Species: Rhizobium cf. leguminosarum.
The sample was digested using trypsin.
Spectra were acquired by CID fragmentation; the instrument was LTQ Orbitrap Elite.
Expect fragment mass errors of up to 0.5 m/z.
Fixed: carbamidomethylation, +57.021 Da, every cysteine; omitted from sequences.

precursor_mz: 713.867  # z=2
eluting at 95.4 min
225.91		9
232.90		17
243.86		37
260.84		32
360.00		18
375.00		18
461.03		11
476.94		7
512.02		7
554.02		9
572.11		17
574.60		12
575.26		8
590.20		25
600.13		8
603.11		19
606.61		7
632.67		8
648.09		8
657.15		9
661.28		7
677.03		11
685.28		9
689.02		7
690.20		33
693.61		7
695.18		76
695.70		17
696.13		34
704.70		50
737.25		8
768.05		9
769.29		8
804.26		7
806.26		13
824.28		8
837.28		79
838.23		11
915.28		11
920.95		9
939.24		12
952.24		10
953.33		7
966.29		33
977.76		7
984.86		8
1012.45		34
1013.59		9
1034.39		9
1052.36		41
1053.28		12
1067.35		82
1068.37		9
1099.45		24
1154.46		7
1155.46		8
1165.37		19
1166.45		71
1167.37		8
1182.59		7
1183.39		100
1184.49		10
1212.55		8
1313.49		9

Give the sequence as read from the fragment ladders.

The precursor m/z of 713.867 at charge 2+ translates to a neutral mass of 1425.719 Da.

y-ion ladder, read starting at the C-terminus, from H2O plus a proton (19.018):
y2 243.86: +224.84 = tentatively K/Q + P, order unknown
y3 375.00: +131.14 = M
y5 603.11: +228.11 = tentatively D + L/I, or E + V, or M + P, or N + N, order unknown
y6 690.20: +87.09 = S
y7 837.28: +147.08 = F
y8 966.29: +129.01 = E
y9 1067.35: +101.06 = T
y10 1166.45: +99.10 = V
y11 1313.49: +147.04 = F
From the last y ion to the whole peptide (MH+): 113.24 = L/I

b ions: N-terminus first, starting mass one proton (1.007):
b2 260.84: +259.83 = tentatively E + M, or F + L/I, or L/I + M(+15.99), or P + Y, order unknown
b3 360.00: +99.16 = V
b4 461.03: +101.03 = T
b5 590.20: +129.17 = E
b6 737.25: +147.05 = F
b7 824.28: +87.03 = S
b8 939.24: +114.96 = D
b9 1052.36: +113.12 = L/I
b10 1183.39: +131.03 = M
Beyond the last b ion, up to the whole peptide (MH+, less water): 225.33 = tentatively K/Q + P, order unknown

Putting the steps together: LFVTEFSDLM<224.84>. This is not a full sequence. Mass does not tell L from I, so L stands for either.

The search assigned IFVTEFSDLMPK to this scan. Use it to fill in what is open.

224.84 = PK (calculated 225.148)
Calculated mass 1425.721 Da; observed 1425.719 Da.

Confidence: high
Assignments: b(10) 1183.39 | y(9) 1067.35 | y(7) 837.28 | y(10) 1166.45 | parent-H2O^2 704.70 | b(9) 1052.36 | y(2) 243.86 | y(6) 690.20 | y(8) 966.29 | b(2) 260.84 | b(5) 590.20 | b(10)-H2O 1165.37 | y(5) 603.11 | b(3) 360.00 | y(3) 375.00 | a(2) 232.90 | b(5)-H2O 572.11 | b(7)-H2O 806.26 | b(9) isotope 1053.28 | b(8) 939.24 | y(7) isotope 838.23 | b(4) 461.03 | b(10) isotope 1184.49 | y(11)^2 657.15 | y(2)-H2O 225.91 | b(9)-H2O 1034.39 | y(9) isotope 1068.37 | y(11) 1313.49 | b(7) 824.28 | b(6) 737.25 | y(10) isotope 1167.37